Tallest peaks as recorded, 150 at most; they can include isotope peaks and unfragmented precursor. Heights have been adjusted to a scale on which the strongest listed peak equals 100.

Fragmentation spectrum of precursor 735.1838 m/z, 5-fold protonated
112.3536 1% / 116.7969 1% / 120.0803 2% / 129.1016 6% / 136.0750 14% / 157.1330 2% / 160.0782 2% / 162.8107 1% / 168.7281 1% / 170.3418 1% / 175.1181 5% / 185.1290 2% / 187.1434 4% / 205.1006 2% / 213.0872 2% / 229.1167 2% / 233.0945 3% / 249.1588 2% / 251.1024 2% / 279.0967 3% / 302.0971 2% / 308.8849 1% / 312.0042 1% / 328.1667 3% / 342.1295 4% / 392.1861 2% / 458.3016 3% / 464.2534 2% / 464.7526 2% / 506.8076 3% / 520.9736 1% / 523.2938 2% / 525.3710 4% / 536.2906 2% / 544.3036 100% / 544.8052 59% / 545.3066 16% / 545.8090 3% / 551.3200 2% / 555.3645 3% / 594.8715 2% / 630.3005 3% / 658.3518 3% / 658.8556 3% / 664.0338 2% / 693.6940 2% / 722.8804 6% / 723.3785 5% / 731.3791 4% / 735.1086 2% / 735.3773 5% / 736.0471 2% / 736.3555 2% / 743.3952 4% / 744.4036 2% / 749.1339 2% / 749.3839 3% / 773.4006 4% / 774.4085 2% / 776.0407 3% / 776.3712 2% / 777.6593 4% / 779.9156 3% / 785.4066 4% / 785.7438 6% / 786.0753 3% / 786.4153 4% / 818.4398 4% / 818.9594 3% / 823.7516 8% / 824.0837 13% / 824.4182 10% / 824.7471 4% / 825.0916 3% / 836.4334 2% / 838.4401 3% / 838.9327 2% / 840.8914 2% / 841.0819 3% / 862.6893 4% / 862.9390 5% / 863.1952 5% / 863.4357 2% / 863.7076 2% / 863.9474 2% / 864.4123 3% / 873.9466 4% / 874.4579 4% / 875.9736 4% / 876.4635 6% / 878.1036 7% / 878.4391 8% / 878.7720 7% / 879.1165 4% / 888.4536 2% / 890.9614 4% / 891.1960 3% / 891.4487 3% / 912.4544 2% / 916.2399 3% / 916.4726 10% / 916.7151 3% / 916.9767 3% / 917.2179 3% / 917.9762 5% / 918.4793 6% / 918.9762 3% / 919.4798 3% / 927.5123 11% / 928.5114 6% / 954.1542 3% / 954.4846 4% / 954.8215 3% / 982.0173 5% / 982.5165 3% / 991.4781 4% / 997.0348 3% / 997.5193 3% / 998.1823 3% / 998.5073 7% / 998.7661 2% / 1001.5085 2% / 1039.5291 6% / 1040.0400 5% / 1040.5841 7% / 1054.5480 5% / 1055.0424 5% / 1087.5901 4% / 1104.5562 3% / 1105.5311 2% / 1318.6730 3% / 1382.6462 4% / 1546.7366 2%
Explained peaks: 175.1181 -> y1, 458.3016 -> y4, 1087.5901 -> y9, 544.3036 -> y9^2+, 658.3518 -> y11^2+, 722.8804 -> y12^2+, 836.4334 -> y14^2+, 917.9762 -> y15^2+, 982.0173 -> y16^2+, 1039.5291 -> y17^2+, 785.4066 -> y19^3+, 823.7516 -> y20^3+, 878.1036 -> y21^3+, 954.1542 -> y23^3+, 185.1290 -> b2, 525.3710 -> b5, 927.5123 -> b9, 464.2534 -> b9^2+, 1040.5841 -> b10, 1318.6730 -> b12, 743.3952 -> b19^3+, 157.1330 -> a2, 213.0872 -> int DP, 229.1167 -> int DL, 251.1024 -> int YD-CO, 279.0967 -> int YD, 630.3005 -> int PRFND, 120.0803 -> Imm-F, 136.0750 -> Imm-Y, 464.7526 -> b9^2+ iso1, 544.8052 -> y9^2+ iso1, 545.3066 -> y9^2+ iso2, 545.8090 -> y9^2+ iso3, 658.8556 -> y11^2+ iso1, 723.3785 -> y12^2+ iso1, 785.7438 -> y19^3+ iso1, 786.0753 -> y19^3+ iso2, 786.4153 -> y19^3+ iso3, 824.0837 -> y20^3+ iso1, 824.4182 -> y20^3+ iso2, 824.7471 -> y20^3+ iso3, 878.4391 -> y21^3+ iso1, 878.7720 -> y21^3+ iso2, 918.4793 -> y15^2+ iso1, 918.9762 -> y15^2+ iso2, 919.4798 -> y15^2+ iso3, 928.5114 -> b9 iso1, 954.4846 -> y23^3+ iso1, 954.8215 -> y23^3+ iso2, 982.5165 -> y16^2+ iso1, 1040.0400 -> y17^2+ iso1
Putative IDs:
1) IAKVLGTEDLYDYIDKYNIELDPRFNDILGR	99%
Chemical formula: C167H259N41O52; Theoretical neutral mass: 3670.8883 Da; Precursor mass error: -1.5 ppm; Explained intensity: 62%; Bonds covered: 16 of 30; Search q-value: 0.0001; Neutral mass: 3670.883 Da

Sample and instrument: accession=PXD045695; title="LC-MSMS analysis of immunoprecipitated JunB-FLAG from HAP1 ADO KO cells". The sample was obtained from Homo sapiens. Conditions of this sample: strain: HAP1; material: cells; genotype: ADO knockout, transfected with JUNB-FLAG plasmid; health: chronic myelogenous leukemia derived cell line; treatment: non-targeting control siRNA; dose: 25 nM siRNA; medium: IMDM; extract: JUNB-FLAG immunoprecipitation (Flag-Trap), Arg-C digest. How were the spectra acquired? On Orbitrap Eclipse, using HCD.